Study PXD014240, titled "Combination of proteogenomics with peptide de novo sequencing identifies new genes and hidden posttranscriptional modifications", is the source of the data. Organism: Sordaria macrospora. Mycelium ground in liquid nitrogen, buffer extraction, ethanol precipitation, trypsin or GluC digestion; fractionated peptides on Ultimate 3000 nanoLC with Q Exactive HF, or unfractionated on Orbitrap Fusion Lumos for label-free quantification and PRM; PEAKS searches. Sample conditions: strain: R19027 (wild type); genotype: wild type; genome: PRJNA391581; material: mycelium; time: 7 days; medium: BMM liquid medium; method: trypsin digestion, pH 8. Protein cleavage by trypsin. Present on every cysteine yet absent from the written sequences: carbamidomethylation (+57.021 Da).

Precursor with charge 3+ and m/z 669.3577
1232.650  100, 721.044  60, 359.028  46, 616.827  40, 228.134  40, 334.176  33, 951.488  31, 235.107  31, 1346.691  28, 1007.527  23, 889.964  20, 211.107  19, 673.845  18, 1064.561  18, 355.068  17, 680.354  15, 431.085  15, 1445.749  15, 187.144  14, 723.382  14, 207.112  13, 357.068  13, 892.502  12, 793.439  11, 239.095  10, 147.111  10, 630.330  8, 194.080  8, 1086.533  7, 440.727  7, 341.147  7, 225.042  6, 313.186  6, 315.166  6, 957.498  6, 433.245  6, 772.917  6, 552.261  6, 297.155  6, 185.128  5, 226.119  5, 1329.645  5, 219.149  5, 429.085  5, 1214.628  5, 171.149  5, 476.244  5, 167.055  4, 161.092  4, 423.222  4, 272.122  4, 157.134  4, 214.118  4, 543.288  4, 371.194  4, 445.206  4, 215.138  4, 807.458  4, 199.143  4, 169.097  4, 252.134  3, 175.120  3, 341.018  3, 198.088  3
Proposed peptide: VQSFVVNPQDVLKEFEK
Confidence in the match: very strong
Modified residues: none
Calculated monoisotopic mass: 2005.0520 Da
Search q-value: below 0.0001
From protein: NmrA-like domain-containing protein (SMACR_06926, A0A8S8ZX20)
Residues: 240-256
Organism: Sordaria macrospora
Order not shown by the fragments: V1-Q2, P8-Q9, F15-E16
Annotated peaks: 147.11 is y1 | 171.15 is VV-CO internal | 199.14 is VV internal | 207.11 is SF-CO internal | 211.11 is b2-NH3 | 214.12 is VN internal | 226.12 is PQ internal | 228.13 is b2 | 235.11 is SF internal | 297.16 is b3-H2O | 313.19 is VVN internal | 315.17 is b3 | 334.18 is SFV internal | 341.15 is PQD internal | 423.22 is y3 | 433.25 is SFVV internal | 445.21 is b4-NH3 | 543.29 is b5-H2O | 552.26 is y4 | 616.83 is y10++ | 673.85 is y11++ | 680.35 is y5 | 723.38 is y12++ | 772.92 is y13++ | 793.44 is y6 | 889.96 is y15++ | 892.50 is y7 | 1007.53 is y8 | 1214.63 is y10-H2O | 1232.65 is y10 | 1329.65 is y11-NH3 | 1346.69 is y11 | 1445.75 is y12